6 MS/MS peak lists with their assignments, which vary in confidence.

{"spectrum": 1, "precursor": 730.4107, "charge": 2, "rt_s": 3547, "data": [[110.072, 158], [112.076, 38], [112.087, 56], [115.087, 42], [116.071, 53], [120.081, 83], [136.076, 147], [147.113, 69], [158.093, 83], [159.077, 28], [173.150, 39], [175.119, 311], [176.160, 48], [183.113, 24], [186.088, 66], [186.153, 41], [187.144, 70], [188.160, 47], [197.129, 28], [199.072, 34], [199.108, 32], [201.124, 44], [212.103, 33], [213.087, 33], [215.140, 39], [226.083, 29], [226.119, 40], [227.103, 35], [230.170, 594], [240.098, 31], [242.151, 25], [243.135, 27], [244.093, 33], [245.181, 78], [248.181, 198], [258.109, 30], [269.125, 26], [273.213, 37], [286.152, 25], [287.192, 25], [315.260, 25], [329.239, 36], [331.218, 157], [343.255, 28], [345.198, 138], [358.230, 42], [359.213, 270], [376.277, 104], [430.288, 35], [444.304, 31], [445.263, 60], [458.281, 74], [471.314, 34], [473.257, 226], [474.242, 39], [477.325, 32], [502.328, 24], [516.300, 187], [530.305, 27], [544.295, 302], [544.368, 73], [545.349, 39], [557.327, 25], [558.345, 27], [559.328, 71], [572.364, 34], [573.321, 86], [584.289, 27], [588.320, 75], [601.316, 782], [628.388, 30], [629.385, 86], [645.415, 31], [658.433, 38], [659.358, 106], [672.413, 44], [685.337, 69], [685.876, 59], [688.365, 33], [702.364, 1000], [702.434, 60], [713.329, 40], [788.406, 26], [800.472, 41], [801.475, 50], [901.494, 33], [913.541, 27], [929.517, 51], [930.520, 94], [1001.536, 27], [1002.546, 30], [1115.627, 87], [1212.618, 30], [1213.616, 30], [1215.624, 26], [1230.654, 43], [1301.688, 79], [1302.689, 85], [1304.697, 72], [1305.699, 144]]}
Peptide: [+229.1629]-DLTLQEVQQR selected as M+1 (prob. 80%)
Precursor neutral mass: 1458.807 Da (M+1 peak)
Fragment matches:
* 175.119 = y1
* 530.305 = y4
* 1001.536 = y8
* 345.198 = b1
* 458.281 = b2
* 559.328 = b3
* 672.413 = b4
* 800.472 = b5
* 929.517 = b6
* 158.093 = y1-NH3
* 286.152 = y2-NH3
* 430.288 = a2
* 112.087 = imm. R-NH3
* 230.170 = intact tag
* 801.475 = b5 isotope
* 930.520 = b6 isotope
* 1002.546 = y8 isotope

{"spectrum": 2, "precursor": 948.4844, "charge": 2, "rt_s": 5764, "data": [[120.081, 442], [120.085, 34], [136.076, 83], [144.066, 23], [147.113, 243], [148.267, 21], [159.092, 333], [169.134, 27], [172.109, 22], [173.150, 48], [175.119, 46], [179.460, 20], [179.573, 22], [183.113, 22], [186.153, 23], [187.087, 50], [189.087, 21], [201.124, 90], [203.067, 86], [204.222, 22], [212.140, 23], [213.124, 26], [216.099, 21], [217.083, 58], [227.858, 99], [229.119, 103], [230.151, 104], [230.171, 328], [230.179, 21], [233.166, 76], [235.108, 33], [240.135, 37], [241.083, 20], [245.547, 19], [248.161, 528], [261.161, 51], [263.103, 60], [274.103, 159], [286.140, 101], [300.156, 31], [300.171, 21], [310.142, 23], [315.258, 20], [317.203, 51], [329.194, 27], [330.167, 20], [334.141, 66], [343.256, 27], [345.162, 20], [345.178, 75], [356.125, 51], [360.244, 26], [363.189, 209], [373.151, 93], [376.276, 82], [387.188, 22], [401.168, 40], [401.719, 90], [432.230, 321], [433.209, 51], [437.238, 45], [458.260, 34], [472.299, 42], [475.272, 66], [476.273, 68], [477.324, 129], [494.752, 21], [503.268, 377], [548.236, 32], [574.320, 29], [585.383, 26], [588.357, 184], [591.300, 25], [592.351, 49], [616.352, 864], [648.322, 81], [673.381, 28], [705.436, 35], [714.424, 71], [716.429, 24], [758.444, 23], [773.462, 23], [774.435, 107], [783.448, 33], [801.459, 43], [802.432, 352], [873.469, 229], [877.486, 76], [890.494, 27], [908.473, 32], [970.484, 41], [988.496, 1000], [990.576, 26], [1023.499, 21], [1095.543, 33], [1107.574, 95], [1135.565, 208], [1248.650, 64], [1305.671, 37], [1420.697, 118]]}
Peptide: SDALWADFLGDIDTK[+229.1629] (prob. 65%)
Precursor neutral mass: 1894.954 Da
Fragment matches:
* 376.276 = y1
* 477.324 = y2
* 592.351 = y3
* 705.436 = y4
* 877.486 = y6
* 990.576 = y7
* 203.067 = b2
* 274.103 = b3
* 387.188 = b4
* 120.081 = imm. F
* 159.092 = imm. W
* 230.171 = intact tag

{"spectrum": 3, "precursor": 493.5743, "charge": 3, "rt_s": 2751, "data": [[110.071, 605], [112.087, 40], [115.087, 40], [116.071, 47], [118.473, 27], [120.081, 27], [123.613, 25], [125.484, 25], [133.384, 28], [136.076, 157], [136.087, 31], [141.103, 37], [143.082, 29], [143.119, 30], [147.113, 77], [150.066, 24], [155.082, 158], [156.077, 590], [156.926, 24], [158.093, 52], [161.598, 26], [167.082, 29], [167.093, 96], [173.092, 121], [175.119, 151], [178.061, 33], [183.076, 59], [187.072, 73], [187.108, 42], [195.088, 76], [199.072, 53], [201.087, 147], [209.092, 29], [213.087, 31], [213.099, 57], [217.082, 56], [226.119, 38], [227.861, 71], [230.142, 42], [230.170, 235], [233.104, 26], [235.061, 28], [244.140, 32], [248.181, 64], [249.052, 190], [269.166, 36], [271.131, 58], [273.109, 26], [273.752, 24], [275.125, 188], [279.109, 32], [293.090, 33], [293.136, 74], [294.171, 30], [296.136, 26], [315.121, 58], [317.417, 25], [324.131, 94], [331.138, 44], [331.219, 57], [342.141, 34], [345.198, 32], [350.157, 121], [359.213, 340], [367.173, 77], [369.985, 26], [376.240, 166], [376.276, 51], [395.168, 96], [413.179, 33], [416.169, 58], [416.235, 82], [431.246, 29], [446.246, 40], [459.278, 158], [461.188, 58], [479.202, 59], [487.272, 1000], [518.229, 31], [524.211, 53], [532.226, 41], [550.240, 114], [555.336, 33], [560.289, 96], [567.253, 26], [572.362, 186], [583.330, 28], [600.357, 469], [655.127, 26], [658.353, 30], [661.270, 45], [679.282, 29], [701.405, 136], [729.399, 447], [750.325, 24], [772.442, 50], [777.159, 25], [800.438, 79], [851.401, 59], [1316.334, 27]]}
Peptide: [+229.1629]-EQLEAEAQ[+0.9840]GHH (prob. 99%)
Chemical formula: C59[13C]4H96N17[15N]O23
Calculated mass: 1477.7000 Da
Precursor error: +0.7 ppm
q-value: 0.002
Source protein: ATP synthase subunit d, mitochondrial (ATPsynD, Q24251)
Residues: 168-178
Precursor neutral mass: 1477.701 Da
Fragment matches:
* 156.077 = y1
* 293.136 = y2
* 350.157 = y3
* 479.202 = y4
* 550.240 = y5
* 679.282 = y6
* 750.325 = y7
* 359.213 = b1
* 487.272 = b2
* 600.357 = b3
* 729.399 = b4
* 800.438 = b5
* 275.125 = y2-H2O
* 461.188 = y4-H2O
* 661.270 = y6-H2O
* 331.138 = y6-H2O 2+
* 583.330 = b3-NH3
* 331.219 = a1
* 459.278 = a2
* 572.362 = a3
* 701.405 = a4
* 772.442 = a5
* 167.093 = internal-GH-CO
* 173.092 = internal-EA-CO
* 183.076 = internal-EA-H2O
* 187.072 = internal-Q[+0.9840]G
* 195.088 = internal-GH
* 201.087 = internal-EA
* 324.131 = internal-Q[+0.9840]GH
* 395.168 = internal-AQ[+0.9840]GH
* 110.071 = imm. H
* 230.170 = intact tag

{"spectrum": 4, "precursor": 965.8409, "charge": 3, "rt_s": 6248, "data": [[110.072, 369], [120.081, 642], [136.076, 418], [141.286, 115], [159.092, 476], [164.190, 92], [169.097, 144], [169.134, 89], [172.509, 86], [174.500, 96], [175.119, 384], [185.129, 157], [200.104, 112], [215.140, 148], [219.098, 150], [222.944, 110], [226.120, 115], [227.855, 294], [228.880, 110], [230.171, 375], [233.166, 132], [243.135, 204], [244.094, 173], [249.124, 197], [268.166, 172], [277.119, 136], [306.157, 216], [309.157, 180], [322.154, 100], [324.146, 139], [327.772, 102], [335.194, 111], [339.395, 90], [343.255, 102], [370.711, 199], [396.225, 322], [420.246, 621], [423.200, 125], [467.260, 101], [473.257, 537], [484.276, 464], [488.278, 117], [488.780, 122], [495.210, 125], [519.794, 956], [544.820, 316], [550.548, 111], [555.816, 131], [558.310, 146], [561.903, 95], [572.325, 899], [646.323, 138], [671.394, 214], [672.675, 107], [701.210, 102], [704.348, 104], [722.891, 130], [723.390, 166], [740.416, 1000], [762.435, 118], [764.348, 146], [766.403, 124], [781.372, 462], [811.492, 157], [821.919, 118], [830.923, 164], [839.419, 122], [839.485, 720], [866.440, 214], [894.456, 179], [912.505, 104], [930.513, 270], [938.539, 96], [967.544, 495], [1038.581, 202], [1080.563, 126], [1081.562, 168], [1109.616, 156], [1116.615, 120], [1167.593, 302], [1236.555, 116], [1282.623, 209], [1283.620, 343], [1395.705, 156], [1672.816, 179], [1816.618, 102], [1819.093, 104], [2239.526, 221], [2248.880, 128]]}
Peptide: [+229.1629]-QDVPAVQAALEFLDSSVLPAHWDR selected as M+2 (prob. 99%)
Chemical formula: C128[13C]4H202N33[15N]O39
Calculated mass: 2892.4973 Da
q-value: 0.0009
Source protein: Hat-trick, isoform D (htk, Q9VWP5)
Residues: 244-267
Precursor neutral mass: 2894.501 Da (M+2 peak)
Fragment matches:
* 175.119 = y1
* 781.372 = y6
* 894.456 = y7
* 1080.563 = y9
* 1167.593 = y10
* 1282.623 = y11
* 1395.705 = y12
* 473.257 = b2
* 572.325 = b3
* 740.416 = b5
* 839.485 = b6
* 967.544 = b7
* 1038.581 = b8
* 1109.616 = b9
* 764.348 = y6-NH3
* 723.390 = b5-NH3
* 811.492 = a6
* 268.166 = internal-VPA
* 306.157 = internal-PAH
* 396.225 = internal-PAVQ
* 467.260 = internal-PAVQA
* 110.072 = imm. H
* 120.081 = imm. F
* 159.092 = imm. W
* 230.171 = intact tag
* 1081.562 = y9 isotope
* 1283.620 = y11 isotope

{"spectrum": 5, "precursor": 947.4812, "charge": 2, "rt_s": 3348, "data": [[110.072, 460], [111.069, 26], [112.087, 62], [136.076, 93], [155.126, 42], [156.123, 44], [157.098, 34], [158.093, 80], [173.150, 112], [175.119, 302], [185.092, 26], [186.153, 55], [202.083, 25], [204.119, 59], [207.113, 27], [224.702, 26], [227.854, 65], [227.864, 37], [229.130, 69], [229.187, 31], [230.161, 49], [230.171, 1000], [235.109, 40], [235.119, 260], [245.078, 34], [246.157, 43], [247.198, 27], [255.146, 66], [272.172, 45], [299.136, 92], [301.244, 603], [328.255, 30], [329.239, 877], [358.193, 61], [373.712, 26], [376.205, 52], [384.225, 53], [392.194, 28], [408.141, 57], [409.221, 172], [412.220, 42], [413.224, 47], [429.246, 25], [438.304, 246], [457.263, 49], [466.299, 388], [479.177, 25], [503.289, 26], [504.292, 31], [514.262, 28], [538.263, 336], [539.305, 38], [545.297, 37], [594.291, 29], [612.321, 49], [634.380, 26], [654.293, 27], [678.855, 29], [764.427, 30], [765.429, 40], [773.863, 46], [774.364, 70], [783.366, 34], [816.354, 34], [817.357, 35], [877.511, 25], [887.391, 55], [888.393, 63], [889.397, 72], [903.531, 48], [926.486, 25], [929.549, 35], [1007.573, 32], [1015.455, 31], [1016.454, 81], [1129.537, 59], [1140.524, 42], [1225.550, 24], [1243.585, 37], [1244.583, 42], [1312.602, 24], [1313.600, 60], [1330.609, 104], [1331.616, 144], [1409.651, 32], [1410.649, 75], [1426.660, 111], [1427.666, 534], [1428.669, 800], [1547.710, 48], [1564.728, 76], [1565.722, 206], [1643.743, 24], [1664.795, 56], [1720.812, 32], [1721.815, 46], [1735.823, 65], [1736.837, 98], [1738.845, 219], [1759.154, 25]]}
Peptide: [+229.1629]-VHPSNLQAYDEYAR selected as M+2 (prob. 99%)
Chemical formula: C81[13C]4H127N22[15N]O26
Calculated mass: 1890.9427 Da
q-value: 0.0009
Source protein: Viking, isoform A (vkg, Q9VMV5)
Residues: 1908-1921
Precursor neutral mass: 1892.948 Da (M+2 peak)
Fragment matches:
* 175.119 = y1
* 246.157 = y2
* 409.221 = y3
* 538.263 = y4
* 816.354 = y6
* 887.391 = y7
* 1015.455 = y8
* 1426.660 = y12
* 329.239 = b1
* 466.299 = b2
* 764.427 = b5
* 877.511 = b6
* 503.289 = b7 2+
* 158.093 = y1-NH3
* 229.130 = y2-NH3
* 392.194 = y3-NH3
* 1225.550 = y10-NH3
* 301.244 = a1
* 438.304 = a2
* 299.136 = internal-PSN
* 408.141 = internal-YDE
* 412.220 = internal-PSNL
* 479.177 = internal-AYDE
* 110.072 = imm. H
* 112.087 = imm. R-NH3
* 136.076 = imm. Y
* 230.171 = intact tag
* 765.429 = b5 isotope
* 817.357 = y6 isotope
* 888.393 = y7 isotope
* 889.397 = y7 2nd isotope
* 1016.454 = y8 isotope
* 1427.666 = y12 isotope
* 1428.669 = y12 2nd isotope

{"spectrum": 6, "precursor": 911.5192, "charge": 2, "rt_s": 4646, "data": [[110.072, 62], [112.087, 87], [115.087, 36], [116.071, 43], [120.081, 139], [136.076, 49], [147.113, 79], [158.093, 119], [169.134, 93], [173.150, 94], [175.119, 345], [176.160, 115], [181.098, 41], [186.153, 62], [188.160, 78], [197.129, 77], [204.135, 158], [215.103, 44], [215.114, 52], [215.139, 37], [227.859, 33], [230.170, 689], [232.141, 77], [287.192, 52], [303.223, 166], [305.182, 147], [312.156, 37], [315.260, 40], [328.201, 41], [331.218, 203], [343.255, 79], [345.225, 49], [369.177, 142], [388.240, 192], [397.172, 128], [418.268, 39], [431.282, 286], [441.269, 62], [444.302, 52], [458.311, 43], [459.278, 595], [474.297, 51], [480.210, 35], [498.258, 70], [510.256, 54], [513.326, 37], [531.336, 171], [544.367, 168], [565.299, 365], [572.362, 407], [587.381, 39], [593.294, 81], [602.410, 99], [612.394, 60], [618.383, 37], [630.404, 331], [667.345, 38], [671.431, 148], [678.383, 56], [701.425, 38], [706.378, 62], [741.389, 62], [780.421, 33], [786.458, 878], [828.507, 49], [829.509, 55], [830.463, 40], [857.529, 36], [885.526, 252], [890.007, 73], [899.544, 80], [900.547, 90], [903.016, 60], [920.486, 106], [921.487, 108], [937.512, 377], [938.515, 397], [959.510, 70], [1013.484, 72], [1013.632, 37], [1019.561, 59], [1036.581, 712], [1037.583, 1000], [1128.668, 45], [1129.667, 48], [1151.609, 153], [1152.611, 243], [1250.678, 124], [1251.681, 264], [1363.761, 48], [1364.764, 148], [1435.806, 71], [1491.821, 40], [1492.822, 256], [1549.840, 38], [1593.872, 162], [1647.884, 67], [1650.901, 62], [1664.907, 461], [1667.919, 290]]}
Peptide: [+229.1629]-TGAIVDVPVGD[-18.0106]ELLGR (prob. 80%) / [+229.1629]-TGAIVDVPVGDE[-18.0106]LLGR (prob. 10%)
Too few site-determining ions to place the modification firmly.
Source protein: ATP synthase subunit alpha, mitochondrial (blw, P35381)
Residues: 133-148
Precursor neutral mass: 1821.024 Da
Fragment matches (first sequence):
* 175.119 = y1
* 232.141 = y2
* 345.225 = y3
* 458.311 = y4
* 741.389 = y7
* 937.512 = y9
* 1036.581 = y10
* 1151.609 = y11
* 1250.678 = y12
* 1363.761 = y13
* 1491.821 = y15
* 331.218 = b1
* 388.240 = b2
* 459.278 = b3
* 572.362 = b4
* 671.431 = b5
* 786.458 = b6
* 885.526 = b7
* 158.093 = y1-NH3
* 215.114 = y2-NH3
* 328.201 = y3-NH3
* 667.345 = y6-NH3
* 920.486 = y9-NH3
* 1019.561 = y10-NH3
* 441.269 = b3-H2O
* 303.223 = a1
* 431.282 = a3
* 544.367 = a4
* 857.529 = a7
* 312.156 = internal-DVP
* 397.172 = internal-GD[-18.0106]EL
* 480.210 = internal-PVGD[-18.0106]E
* 593.294 = internal-PVGD[-18.0106]EL
* 112.087 = imm. R-NH3
* 230.170 = intact tag
* 921.487 = y9-NH3 isotope
* 938.515 = y9 isotope

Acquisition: The biological material was derived from Drosophila melanogaster. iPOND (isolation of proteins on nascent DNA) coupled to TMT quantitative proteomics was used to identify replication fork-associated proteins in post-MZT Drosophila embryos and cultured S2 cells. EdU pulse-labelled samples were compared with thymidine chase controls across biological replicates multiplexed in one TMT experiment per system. Experimental condition: extract: iPOND streptavidin pull-down of EdU-labelled nascent chromatin; multiplexed conditions: EdU pulse and thymidine chase replicates. For digestion, trypsin was used. The fragmentation method was HCD.